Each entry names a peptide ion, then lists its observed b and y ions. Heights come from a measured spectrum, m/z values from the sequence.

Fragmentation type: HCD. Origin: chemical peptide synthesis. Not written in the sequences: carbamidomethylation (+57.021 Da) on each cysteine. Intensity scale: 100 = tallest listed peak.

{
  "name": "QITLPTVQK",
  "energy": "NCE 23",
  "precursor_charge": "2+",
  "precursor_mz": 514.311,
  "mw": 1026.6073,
  "peaks": [[147.113, 3.0, "y1"], [242.150, 13.0, "b2"], [275.171, 4.0, "y2"], [286.674, 4.0, "y5 2+"], [374.240, 1.0, "y3"], [393.740, 2.0, "y7 2+"], [456.282, 1.0, "b4"], [475.287, 2.0, "y4"], [572.340, 100.0, "y5"], [685.424, 9.0, "y6"], [786.472, 45.0, "y7"], [899.556, 2.0, "y8"]]
}

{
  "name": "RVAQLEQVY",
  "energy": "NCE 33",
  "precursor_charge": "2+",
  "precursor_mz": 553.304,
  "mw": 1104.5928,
  "peaks": [[182.081, 31.0, "y1"], [228.140, 4.0, "b4 2+"], [256.177, 2.0, "b2"], [281.150, 12.0, "y2"], [284.682, 7.0, "b5 2+"], [327.214, 4.0, "b3"], [349.203, 12.0, "b6 2+"], [413.233, 2.0, "b7 2+"], [455.272, 29.0, "b4"], [462.767, 3.0, "b8 2+"], [568.357, 39.0, "b5"], [697.399, 58.0, "b6"], [825.458, 100.0, "b7"], [924.526, 21.0, "b8"]]
}

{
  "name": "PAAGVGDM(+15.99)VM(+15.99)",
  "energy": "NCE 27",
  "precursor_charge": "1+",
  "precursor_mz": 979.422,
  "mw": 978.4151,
  "peaks": [[166.053, 8.0, "y1"], [169.097, 6.0, "b2"], [240.134, 12.0, "b3"], [265.122, 24.0, "y2"], [297.156, 31.0, "b4"], [396.224, 54.0, "b5"], [412.157, 21.0, "y3"], [453.246, 14.0, "b6"], [527.184, 10.0, "y4"], [568.273, 94.0, "b7"], [584.205, 43.0, "y5"], [683.274, 17.0, "y6"], [715.308, 57.0, "b8"], [740.295, 51.0, "y7"], [811.332, 48.0, "y8"], [814.376, 100.0, "b9"], [882.370, 9.0, "y9"]]
}

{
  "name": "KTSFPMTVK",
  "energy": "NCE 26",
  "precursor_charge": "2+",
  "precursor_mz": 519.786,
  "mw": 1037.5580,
  "peaks": [[147.113, 20.2, "y1"], [230.150, 10.1, "b2"], [246.181, 6.7, "y2"], [347.229, 4.5, "y3"], [397.199, 2.2, "b7 2+"], [464.250, 5.6, "b4"], [478.269, 1.1, "y4"], [575.322, 29.2, "y5"], [692.344, 3.4, "b6"], [722.391, 12.4, "y6"], [793.391, 9.0, "b7"], [809.423, 69.7, "y7"], [892.460, 28.1, "b8"], [910.470, 100.0, "y8"]]
}

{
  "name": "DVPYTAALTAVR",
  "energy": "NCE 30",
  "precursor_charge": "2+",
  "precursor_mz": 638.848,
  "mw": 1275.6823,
  "peaks": [[175.119, 4.0, "y1"], [215.103, 8.0, "b2"], [274.187, 1.0, "y2"], [312.155, 4.0, "b3"], [345.224, 3.0, "y3"], [446.272, 16.0, "y4"], [483.274, 1.0, "y9 2+"], [531.801, 100.0, "y10 2+"], [559.356, 20.0, "y5"], [576.266, 1.0, "b5"], [630.393, 30.0, "y6"], [701.430, 34.0, "y7"], [802.478, 77.0, "y8"], [965.541, 27.0, "y9"], [1062.594, 34.0, "y10"]]
}

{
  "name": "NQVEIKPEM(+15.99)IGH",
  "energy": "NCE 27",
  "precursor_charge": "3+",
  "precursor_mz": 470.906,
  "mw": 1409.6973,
  "peaks": [[156.077, 41.0, "y1"], [213.098, 13.0, "y2"], [243.109, 57.0, "b2"], [326.182, 6.0, "y3"], [342.177, 10.0, "b3"], [350.160, 16.0, "y6 2+"], [414.208, 40.0, "y7 2+"], [470.750, 60.0, "y8 2+"], [473.218, 4.0, "y4"], [535.271, 65.0, "y9 2+"], [584.805, 100.0, "y10 2+"], [602.260, 3.0, "y5"], [648.834, 2.0, "y11 2+"], [699.313, 65.0, "y6"], [827.408, 10.0, "y7"], [940.492, 4.0, "y8"]]
}

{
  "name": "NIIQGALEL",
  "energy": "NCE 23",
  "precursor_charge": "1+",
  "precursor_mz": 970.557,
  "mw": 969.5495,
  "peaks": [[228.134, 26.0, "b2"], [261.145, 2.0, "y2"], [341.218, 28.0, "b3"], [374.229, 2.0, "y3"], [469.277, 39.0, "b4"], [502.287, 7.0, "y5"], [526.298, 19.0, "b5"], [597.336, 100.0, "b6"], [630.346, 60.0, "y6"], [710.420, 90.0, "b7"], [743.430, 31.0, "y7"], [839.462, 86.0, "b8"]]
}

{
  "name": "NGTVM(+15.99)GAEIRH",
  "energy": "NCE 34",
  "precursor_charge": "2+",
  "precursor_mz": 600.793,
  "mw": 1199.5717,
  "peaks": [[156.077, 28.0, "y1"], [172.072, 19.0, "b2"], [273.119, 31.0, "b3"], [312.178, 18.0, "y2"], [313.174, 2.0, "y5 2+"], [341.685, 2.0, "y6 2+"], [372.188, 4.0, "b4"], [415.203, 22.0, "y7 2+"], [425.262, 27.0, "y3"], [464.737, 11.0, "y8 2+"], [515.261, 4.0, "y9 2+"], [519.223, 2.0, "b5"], [543.772, 5.0, "y10 2+"], [554.305, 19.0, "y4"], [625.342, 13.0, "y5"], [682.363, 100.0, "y6"], [829.398, 63.0, "y7"], [928.467, 22.0, "y8"], [1029.515, 2.0, "y9"], [1045.510, 3.0, "b10"]]
}

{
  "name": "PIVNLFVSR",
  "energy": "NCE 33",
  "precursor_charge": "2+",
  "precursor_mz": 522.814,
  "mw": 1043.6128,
  "peaks": [[175.119, 6.0, "y1"], [211.144, 57.0, "b2"], [262.151, 4.0, "y2"], [310.213, 9.0, "b3"], [361.219, 6.0, "y3"], [424.255, 6.0, "b4"], [508.288, 21.0, "y4"], [537.340, 2.0, "b5"], [621.372, 14.0, "y5"], [735.415, 47.0, "y6"], [834.483, 100.0, "y7"], [947.567, 20.0, "y8"]]
}

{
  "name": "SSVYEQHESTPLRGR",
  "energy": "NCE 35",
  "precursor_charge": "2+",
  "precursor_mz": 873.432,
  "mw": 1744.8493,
  "peaks": [[175.071, 21.0, "b2"], [175.119, 35.0, "y1"], [232.140, 58.0, "y2"], [274.140, 55.0, "b3"], [388.242, 5.0, "y3"], [393.733, 3.0, "y7 2+"], [437.203, 25.0, "b4"], [458.254, 3.0, "y8 2+"], [526.783, 43.0, "y9 2+"], [566.246, 19.0, "b5"], [590.813, 100.0, "y10 2+"], [598.378, 32.0, "y5"], [655.334, 25.0, "y11 2+"], [694.304, 12.0, "b6"], [699.426, 12.0, "y6"], [736.866, 50.0, "y12 2+"], [757.865, 5.0, "b13 2+"], [786.458, 50.0, "y7"], [829.916, 11.0, "y14 2+"], [831.363, 30.0, "b7"], [915.501, 23.0, "y8"], [960.406, 49.0, "b8"], [1047.438, 13.0, "b9"], [1052.560, 21.0, "y9"], [1148.485, 11.0, "b10"], [1180.618, 10.0, "y10"], [1309.661, 7.0, "y11"], [1358.622, 4.0, "b12"], [1472.724, 5.0, "y12"], [1514.723, 9.0, "b13"], [1571.745, 7.0, "b14"]]
}

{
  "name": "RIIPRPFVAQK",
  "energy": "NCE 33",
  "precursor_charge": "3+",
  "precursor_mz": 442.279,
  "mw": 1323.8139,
  "peaks": [[147.113, 23.0, "y1"], [270.192, 5.0, "b2"], [275.171, 2.0, "y2"], [318.719, 12.0, "b5 2+"], [345.203, 2.0, "y6 2+"], [346.208, 3.0, "y3"], [367.245, 2.0, "b6 2+"], [383.277, 17.0, "b3"], [440.779, 37.0, "b7 2+"], [445.277, 2.0, "y4"], [471.780, 2.0, "y8 2+"], [490.314, 54.0, "b8 2+"], [525.832, 100.0, "b9 2+"], [528.322, 2.0, "y9 2+"], [589.861, 48.0, "b10 2+"], [592.345, 2.0, "y5"], [636.430, 2.0, "b5"], [689.398, 7.0, "y6"], [880.552, 1.0, "b7"], [942.552, 3.0, "y8"], [979.620, 2.0, "b8"], [1050.657, 2.0, "b9"]]
}

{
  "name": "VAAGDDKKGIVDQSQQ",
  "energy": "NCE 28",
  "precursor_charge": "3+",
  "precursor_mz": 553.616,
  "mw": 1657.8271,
  "peaks": [[147.076, 99.0, "y1"], [171.113, 82.0, "b2"], [242.150, 11.0, "b3"], [275.135, 6.0, "y2"], [299.171, 3.0, "b4"], [362.167, 5.0, "y3"], [414.198, 3.0, "b5"], [478.264, 2.0, "b10 2+"], [490.226, 4.0, "y4"], [527.798, 3.0, "b11 2+"], [529.225, 3.0, "b6"], [565.812, 5.0, "y10 2+"], [585.312, 11.0, "b12 2+"], [605.253, 3.0, "y5"], [623.325, 4.0, "y11 2+"], [649.341, 10.0, "b13 2+"], [680.839, 3.0, "y12 2+"], [692.857, 25.0, "b14 2+"], [704.321, 2.0, "y6"], [709.350, 15.0, "y13 2+"], [744.868, 100.0, "y14 2+"], [756.886, 44.0, "b15 2+"], [780.387, 58.0, "y15 2+"], [785.415, 7.0, "b8"], [955.521, 5.0, "b10"], [1054.589, 3.0, "b11"], [1169.616, 2.0, "b12"]]
}